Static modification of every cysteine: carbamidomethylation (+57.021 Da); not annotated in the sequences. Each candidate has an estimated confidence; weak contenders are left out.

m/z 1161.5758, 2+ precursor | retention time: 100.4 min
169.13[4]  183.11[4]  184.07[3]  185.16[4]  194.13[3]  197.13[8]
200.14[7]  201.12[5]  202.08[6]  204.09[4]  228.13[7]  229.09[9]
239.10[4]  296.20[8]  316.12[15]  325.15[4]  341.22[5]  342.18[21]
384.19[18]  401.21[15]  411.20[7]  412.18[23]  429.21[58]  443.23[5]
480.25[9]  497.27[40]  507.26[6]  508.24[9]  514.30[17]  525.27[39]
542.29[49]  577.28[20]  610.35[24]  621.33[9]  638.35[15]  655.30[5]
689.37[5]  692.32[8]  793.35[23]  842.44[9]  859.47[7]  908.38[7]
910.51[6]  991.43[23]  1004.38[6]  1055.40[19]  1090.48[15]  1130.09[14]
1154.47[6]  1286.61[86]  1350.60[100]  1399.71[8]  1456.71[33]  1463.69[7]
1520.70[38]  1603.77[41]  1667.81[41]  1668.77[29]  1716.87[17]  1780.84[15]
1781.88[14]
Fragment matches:
* 169.13 = internal PV-CO
* 183.11 = b2-H2O
* 184.07 = internal SN-H2O
* 197.13 = internal PV
* 200.14 = internal NL-CO
* 201.12 = b2
* 202.08 = internal SN
* 228.13 = internal NL
* 229.09 = internal NN
* 296.20 = internal PVV
* 316.12 = internal SNN
* 341.22 = internal NLI
* 342.18 = internal NNL
* 401.21 = a4
* 411.20 = b4-H2O
* 412.18 = b4-NH3
* 429.21 = b4
* 443.23 = internal PVVM(ox)
* 514.30 = a5
* 525.27 = b5-NH3
* 542.29 = b5
* 577.28 = y5
* 638.35 = b6-NH3
* 692.32 = y6
* 793.35 = y7
* 842.44 = b8-NH3
* 859.47 = b8
* 908.38 = y8
* 991.43 = y9-CH4SO
* 1055.40 = y9
* 1090.48 = y10-CH4SO
* 1154.47 = y10
* 1286.61 = y12-CH4SO
* 1350.60 = y12
* 1456.71 = y14-CH4SO
* 1463.69 = y13
* 1520.70 = y14
* 1603.77 = y15-CH4SO
* 1667.81 = y15
* 1716.87 = y16-CH4SO
* 1780.84 = y16
Possible sequences:
1. LSNNLIFGLPVVM(ox)DTDDDSIK (high, 99%)
Molecular formula: C101H164N24O36S
Calculated monoisotopic mass: 2321.1461 Da
Precursor error: -3.9 ppm
Matched intensity: 79%
Order not fixed by the main ion series: L1-S2, P10-V11, D17-K21

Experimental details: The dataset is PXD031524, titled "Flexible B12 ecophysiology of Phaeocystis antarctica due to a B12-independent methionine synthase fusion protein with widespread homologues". The sample was taken from Phaeocystis antarctica. The protease used was trypsin. What were the spectra measured on? Q Exactive.